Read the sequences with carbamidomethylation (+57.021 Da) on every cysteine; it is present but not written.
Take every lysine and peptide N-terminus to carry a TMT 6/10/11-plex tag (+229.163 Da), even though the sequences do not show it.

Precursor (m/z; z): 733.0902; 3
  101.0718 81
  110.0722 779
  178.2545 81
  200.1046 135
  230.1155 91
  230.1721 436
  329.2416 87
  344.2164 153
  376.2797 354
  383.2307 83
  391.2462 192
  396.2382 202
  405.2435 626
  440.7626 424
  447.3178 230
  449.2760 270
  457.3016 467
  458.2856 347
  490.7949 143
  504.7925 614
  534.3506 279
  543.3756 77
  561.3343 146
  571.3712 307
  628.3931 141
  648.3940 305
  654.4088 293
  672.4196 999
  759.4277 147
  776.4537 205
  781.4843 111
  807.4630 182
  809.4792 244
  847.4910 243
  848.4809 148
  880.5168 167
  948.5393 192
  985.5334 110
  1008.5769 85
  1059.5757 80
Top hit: VEITHAQLQTAQNSAK - 99%
Modifications: only the fixed ones
Calculated mass: 2196.2268 Da
Matched intensity: 81%
Protein match: Secretion protein HlyD family protein (Dhaf_2016, B8FRD8)
Residues: 366-381
Organism: Desulfitobacterium hafniense
Measured neutral mass: 2196.249 Da
Order not shown by the fragments: none
Peak assignments:
m/z 101.0718: Imm-Q
m/z 110.0722: Imm-H
m/z 200.1046: int AQ
m/z 230.1155: int QT
m/z 230.1721: whole tag
m/z 329.2416: b1
m/z 376.2797: y1
m/z 396.2382: b5-H2O(2+)
m/z 405.2435: b5(2+)
m/z 440.7626: b6(2+)
m/z 447.3178: y2
m/z 458.2856: b2
m/z 504.7925: b7(2+)
m/z 534.3506: y3
m/z 543.3756: a3
m/z 561.3343: b8(2+)
m/z 571.3712: b3
m/z 648.3940: y4
m/z 654.4088: b4-H2O
m/z 672.4196: b4
m/z 759.4277: y5-NH3
m/z 776.4537: y5
m/z 781.4843: a5
m/z 809.4792: b5
m/z 847.4910: y6
m/z 880.5168: b6
m/z 948.5393: y7
m/z 1008.5769: b7
m/z 1059.5757: y8-NH3

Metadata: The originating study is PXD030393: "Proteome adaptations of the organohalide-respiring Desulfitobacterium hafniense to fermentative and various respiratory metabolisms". Sample source (organism): Desulfitobacterium hafniense DCB-2. Conditions of this sample: strain: DCB-2; material: cells; extract: OFF-Gel peptide fraction; fraction: 09. Protease: trypsin. MS/MS on Orbitrap Fusion Lumos, fragmentation by HCD.